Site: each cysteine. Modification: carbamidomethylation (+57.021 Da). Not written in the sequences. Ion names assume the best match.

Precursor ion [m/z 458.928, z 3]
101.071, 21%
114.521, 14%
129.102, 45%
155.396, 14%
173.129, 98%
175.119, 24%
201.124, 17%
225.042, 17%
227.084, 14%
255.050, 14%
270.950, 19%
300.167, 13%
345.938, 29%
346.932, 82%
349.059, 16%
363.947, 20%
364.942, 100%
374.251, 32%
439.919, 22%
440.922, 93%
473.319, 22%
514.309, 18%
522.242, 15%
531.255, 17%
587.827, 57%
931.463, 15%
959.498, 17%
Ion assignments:
| m/z | ion |
|---|---|
| 101.071 | imm. Q |
| 173.129 | a2 |
| 175.119 | y1 |
| 201.124 | b2 |
| 374.251 | y3 |
| 473.319 | y4 |
| 587.827 | y10^2+ |
Peptide: SLSKTEQQVAKR
Confidence: 90%
Formula: C57H103N19O20; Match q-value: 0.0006; Protein: Peptidoglycan glycosyltransferase (Penicillin-binding proteins 1A and 1B) (BATR1942_09020, A0ABN3ZBA4); Position in protein: 629-640

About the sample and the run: The sample was sourced from Bacillus atrophaeus ATCC 9372. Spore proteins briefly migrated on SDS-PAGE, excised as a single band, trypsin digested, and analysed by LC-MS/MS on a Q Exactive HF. The sample: strain: ATCC 9372; material: spores; extract: SDS-PAGE single band, trypsin digest. For digestion, trypsin was used. MS/MS acquired on Q Exactive HF.